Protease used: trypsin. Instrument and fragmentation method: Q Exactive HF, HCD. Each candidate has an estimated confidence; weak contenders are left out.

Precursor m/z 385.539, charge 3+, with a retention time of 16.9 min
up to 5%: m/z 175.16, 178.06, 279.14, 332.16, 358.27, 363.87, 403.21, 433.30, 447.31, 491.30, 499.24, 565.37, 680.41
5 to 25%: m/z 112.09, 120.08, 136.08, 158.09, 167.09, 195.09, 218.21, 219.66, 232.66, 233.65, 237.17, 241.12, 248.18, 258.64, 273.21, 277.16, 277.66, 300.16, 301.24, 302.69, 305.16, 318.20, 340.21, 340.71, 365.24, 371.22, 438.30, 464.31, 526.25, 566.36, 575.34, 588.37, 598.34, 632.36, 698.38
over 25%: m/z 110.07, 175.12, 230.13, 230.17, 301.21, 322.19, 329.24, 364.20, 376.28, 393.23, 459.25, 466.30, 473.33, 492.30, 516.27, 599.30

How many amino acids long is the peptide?
It contains 7 residues.

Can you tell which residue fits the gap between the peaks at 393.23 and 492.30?
They sit 99.07 apart, and that matches valine (V) (residue mass 99.07).

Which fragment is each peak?
110.07 is immonium H; 393.23 is b1; 492.30 is b2; 364.20 is precursor-CH4SO³⁺; 322.19 is y2; 516.27 is y4; 230.17 is intact tag; 175.12 is y1; 230.13 is y3²⁺; 599.30 is y5-CH4SO; 459.25 is y3; 464.31 is a2; 365.24 is a1; 632.36 is b4-CH4SO; 136.08 is immonium Y; 258.64 is y4²⁺; 195.09 is internal GH; 305.16 is y2-NH3; 120.08 is immonium F; 575.34 is b3-CH4SO; 158.09 is y1-NH3; 112.09 is immonium R-NH3; 167.09 is internal GH-CO; 499.24 is y4-NH3

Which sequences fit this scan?
  [+229.1629]-YVM[+15.9949]GHFR | high, 99%

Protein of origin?
Pro-opiomelanocortin (Pomc, P01194), residues 77 to 83.

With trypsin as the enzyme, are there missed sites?
No missed sites.

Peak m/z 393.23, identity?
m/z 393.23 is due to b1, that is, the first residue (Y), charge 1+.

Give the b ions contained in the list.
b1 and b2.